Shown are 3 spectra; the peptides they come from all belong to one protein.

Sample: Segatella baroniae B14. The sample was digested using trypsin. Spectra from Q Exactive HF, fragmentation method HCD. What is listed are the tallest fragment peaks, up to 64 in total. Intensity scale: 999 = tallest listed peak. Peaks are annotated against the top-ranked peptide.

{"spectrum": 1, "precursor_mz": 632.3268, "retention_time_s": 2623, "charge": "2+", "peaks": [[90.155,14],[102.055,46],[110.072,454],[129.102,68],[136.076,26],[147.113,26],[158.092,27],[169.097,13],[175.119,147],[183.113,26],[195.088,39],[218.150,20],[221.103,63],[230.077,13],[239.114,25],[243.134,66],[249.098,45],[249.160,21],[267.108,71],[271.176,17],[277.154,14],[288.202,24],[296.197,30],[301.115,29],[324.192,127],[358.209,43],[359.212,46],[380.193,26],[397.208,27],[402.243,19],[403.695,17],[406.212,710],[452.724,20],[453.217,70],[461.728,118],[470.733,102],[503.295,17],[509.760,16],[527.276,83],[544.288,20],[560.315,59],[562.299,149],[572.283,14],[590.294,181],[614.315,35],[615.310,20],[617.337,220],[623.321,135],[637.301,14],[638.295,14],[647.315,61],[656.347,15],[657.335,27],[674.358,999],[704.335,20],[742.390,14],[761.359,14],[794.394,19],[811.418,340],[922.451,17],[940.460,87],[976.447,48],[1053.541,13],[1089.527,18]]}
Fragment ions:
102.055,imm E
110.072,imm H
158.092,y_1-NH3+
175.119,y_1+
183.113,a_2+
195.088,HG internal
239.114,EH-CO internal
243.134,LE internal
249.098,EH-H2O internal
267.108,EH internal
271.176,y_2-NH3+
288.202,y_2+
296.197,a_3+
324.192,b_3+
380.193,LEH internal
397.208,y_8-H2O++
402.243,y_3+
406.212,y_8++
461.728,y_9-H2O++
470.733,y_9++
503.295,y_4+
527.276,y_10++
560.315,y_5+
562.299,a_5+
572.283,b_5-H2O+
590.294,b_5+
617.337,y_6+
623.321,precursor-H2O++
647.315,b_6+
656.347,y_7-H2O+
657.335,y_7-NH3+
674.358,y_7+
704.335,b_7+
761.359,b_8+
794.394,y_8-NH3+
811.418,y_8+
922.451,y_9-H2O+
940.460,y_9+
976.447,b_10+
1053.541,y_10+
1089.527,b_11+
Best candidate: [Gln->pyro-Glu]-QVLEHGGGTNIR
Match confidence: secure
Next best: none

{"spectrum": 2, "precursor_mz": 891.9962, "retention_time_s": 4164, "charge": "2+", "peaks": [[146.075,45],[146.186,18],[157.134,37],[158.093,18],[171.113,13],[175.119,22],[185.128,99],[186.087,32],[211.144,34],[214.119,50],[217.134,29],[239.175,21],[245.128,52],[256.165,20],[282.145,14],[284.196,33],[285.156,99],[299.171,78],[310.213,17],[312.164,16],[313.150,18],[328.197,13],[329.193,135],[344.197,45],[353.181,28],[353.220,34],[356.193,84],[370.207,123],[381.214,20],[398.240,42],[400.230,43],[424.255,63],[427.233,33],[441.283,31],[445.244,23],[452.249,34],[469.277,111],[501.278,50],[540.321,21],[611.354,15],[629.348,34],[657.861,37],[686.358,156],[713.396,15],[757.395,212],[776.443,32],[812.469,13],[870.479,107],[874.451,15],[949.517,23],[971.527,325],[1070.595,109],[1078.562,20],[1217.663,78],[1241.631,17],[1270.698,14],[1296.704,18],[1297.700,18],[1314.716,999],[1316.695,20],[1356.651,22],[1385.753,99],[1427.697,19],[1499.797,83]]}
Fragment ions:
157.134,a_2+
158.093,y_1-NH3+
171.113,AV internal
175.119,y_1+
185.128,b_2+
186.087,NA internal
214.119,VN internal
217.134,PF-CO internal
245.128,PF internal
284.196,b_3+
285.156,AVN internal
312.164,y_3-NH3+
329.193,y_3+
344.197,PFV internal
356.193,AVNA internal
370.207,IAGQ internal
381.214,b_4-NH3+
398.240,b_4+
400.230,y_4+
427.233,y_9-NH3++
441.283,a_5+
445.244,PFVT internal
452.249,b_5-NH3+
469.277,b_5+
501.278,y_5+
657.861,y_13++
686.358,y_7+
713.396,b_7+
757.395,y_8+
812.469,b_8+
870.479,y_9+
971.527,y_10+
1070.595,y_11+
1217.663,y_12+
1296.704,y_13-H2O+
1297.700,y_13-NH3+
1314.716,y_13+
1385.753,y_14+
1499.797,y_15+
Best candidate: LAVNAPFVTIAGQTAPGR
Match confidence: secure
Next best: none

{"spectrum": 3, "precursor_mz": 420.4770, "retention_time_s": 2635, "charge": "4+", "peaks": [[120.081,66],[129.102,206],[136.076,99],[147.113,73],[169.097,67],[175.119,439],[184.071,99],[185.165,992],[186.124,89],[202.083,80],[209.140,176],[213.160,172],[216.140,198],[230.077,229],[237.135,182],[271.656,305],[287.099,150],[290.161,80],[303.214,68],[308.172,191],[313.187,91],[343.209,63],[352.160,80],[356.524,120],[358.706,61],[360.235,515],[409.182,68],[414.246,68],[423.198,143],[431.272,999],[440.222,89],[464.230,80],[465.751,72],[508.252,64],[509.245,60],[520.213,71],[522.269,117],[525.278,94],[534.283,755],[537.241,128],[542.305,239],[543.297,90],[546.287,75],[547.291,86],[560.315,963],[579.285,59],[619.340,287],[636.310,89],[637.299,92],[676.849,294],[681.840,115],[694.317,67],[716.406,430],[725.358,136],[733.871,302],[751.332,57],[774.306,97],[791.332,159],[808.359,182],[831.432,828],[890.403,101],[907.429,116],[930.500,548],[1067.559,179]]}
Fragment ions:
175.119,y_1+
185.165,a_2+
186.124,GK internal
202.083,ND-CO internal
209.140,HV-CO internal
213.160,b_2+
216.140,y_4++
230.077,ND internal
237.135,HV internal
271.656,y_5-H2O++
287.099,NDG internal
303.214,y_2+
308.172,GIH internal
343.209,y_3-NH3+
352.160,HVD internal
356.524,y_10+++
358.706,y_7++
360.235,y_3+
409.182,HVDG internal
414.246,y_4-NH3+
423.198,DGIH internal
431.272,y_4+
465.751,y_9++
525.278,y_10-H2O++
534.283,y_10++
542.305,y_5-H2O+
560.315,y_5+
619.340,y_12++
676.849,y_13++
716.406,y_7+
725.358,y_14-NH3++
733.871,y_14++
831.432,y_8+
930.500,y_9+
1067.559,y_10+
Best candidate: LVNDGIHVDGVEAGKR
Match confidence: secure
Next best: none

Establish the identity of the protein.
Uncharacterized protein (PBR_1468, D8DTI4).

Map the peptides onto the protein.
LVNDGIHVDGVEAGKR (101-116), QVLEHGGGTNIR (252-263), LAVNAPFVTIAGQTAPGR (369-386).

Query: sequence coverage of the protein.
Covered: 46 of 832 residues = 6%.